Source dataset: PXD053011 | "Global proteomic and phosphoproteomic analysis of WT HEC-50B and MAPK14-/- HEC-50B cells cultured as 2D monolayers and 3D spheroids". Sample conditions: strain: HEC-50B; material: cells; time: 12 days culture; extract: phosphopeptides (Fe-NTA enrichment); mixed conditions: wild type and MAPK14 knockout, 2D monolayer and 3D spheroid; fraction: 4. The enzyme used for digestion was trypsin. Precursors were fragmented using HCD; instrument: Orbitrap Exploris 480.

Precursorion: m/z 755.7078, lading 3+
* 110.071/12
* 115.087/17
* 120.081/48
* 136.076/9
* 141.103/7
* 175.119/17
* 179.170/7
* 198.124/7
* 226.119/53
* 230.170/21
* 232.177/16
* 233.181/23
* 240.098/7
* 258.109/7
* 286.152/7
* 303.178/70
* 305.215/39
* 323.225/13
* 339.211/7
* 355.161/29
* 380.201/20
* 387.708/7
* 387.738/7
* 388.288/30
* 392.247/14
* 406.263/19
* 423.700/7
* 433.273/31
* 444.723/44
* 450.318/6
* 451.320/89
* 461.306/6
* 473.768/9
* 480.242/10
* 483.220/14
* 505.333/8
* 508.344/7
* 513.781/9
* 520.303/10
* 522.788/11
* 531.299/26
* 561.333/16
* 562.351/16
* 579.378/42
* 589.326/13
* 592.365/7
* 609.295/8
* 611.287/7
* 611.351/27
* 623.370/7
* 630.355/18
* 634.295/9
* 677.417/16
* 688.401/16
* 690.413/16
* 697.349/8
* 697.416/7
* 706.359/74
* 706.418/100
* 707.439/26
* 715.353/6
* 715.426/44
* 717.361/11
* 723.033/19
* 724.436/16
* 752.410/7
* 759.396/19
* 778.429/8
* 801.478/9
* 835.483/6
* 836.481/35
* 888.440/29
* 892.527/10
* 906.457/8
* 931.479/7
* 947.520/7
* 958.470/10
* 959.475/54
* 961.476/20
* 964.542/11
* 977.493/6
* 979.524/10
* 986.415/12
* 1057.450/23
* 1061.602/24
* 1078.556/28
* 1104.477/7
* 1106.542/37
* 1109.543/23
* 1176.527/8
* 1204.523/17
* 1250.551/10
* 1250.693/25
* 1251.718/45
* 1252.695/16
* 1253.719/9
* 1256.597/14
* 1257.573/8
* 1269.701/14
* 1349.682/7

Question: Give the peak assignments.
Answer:
451.320: y1 +K[TMTpro]
579.378: y2 +Q
707.439: y3 +Q
836.481: y4 +E
964.542: y5 +Q
531.299: y6(2+) +P
433.273: b1 +[TMTpro]-Q
561.333: b2 +Q
986.415: b5 +S[Phospho]EE
1057.450: b6 +A
1204.523: b7 +F
562.351: y2-17
690.413: y3-17
947.520: y5-17
473.768: y5-18(2+)
522.788: y6-17(2+)
630.355: b3-98
759.396: b4-98
888.440: b5-98
959.475: b6-98
1106.542: b7-98
1176.527: a7
355.161: internal-PQE
483.220: internal-PQEQ
120.081: immonium F
305.215: tag ion

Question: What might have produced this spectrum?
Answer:
- [TMTpro]-QQS[Phospho]EEAFPQEQQK[TMTpro]: secure, 99%

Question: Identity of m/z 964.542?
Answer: That peak, m/z 964.542, is y5: the last 5 residues (QEQQK), charge 1+.

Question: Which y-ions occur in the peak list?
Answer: y1, y2, y3, y4, y5 and y6.

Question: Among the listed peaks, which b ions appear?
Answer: b1, b2, b5, b6 and b7.